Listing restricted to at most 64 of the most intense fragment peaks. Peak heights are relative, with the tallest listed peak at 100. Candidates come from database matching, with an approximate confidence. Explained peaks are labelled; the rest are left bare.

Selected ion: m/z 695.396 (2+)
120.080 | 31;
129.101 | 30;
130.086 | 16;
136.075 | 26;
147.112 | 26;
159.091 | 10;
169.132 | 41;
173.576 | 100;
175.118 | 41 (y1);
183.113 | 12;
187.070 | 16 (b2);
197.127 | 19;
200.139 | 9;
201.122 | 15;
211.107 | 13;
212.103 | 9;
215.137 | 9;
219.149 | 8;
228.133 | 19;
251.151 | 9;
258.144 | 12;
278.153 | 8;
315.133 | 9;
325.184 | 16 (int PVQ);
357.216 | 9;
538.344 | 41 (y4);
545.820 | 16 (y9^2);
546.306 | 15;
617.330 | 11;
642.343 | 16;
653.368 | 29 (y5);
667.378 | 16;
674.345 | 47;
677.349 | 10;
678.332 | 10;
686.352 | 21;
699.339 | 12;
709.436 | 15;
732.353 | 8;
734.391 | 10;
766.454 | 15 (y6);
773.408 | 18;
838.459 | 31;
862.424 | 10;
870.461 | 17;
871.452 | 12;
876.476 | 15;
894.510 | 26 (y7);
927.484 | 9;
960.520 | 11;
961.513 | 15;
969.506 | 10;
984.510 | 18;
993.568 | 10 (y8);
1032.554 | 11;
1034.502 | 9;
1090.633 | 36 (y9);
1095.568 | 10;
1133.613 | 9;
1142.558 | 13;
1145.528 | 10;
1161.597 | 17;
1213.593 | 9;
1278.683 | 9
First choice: GELPVQIN(deam)HILR
Conf.: 99%
Modifications: deamidation on N8 | Elemental formula: C62H104N18O18 | Share of listed intensity explained: 21% | Bonds covered: 8 of 11 | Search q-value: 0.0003 | Source protein: Prominin-2 (Prom2, Q3UUY6) | Species: Mus musculus | Precursor neutral mass: 1388.777 Da | Residues the ladder does not order: G1-E2, H9-L11

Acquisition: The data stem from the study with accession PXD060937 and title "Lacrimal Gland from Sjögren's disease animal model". Sample species: Mus musculus. Sample conditions: material: lacrimal gland; strain: NOR/LtJ (NOD-derived); health: Sjögren's disease model (dry eye); time: 38 weeks of age; extract: urea lysate, S-Trap tryptic digest. The peptides result from digestion with trypsin. Acquired on Orbitrap Fusion ETD with HCD.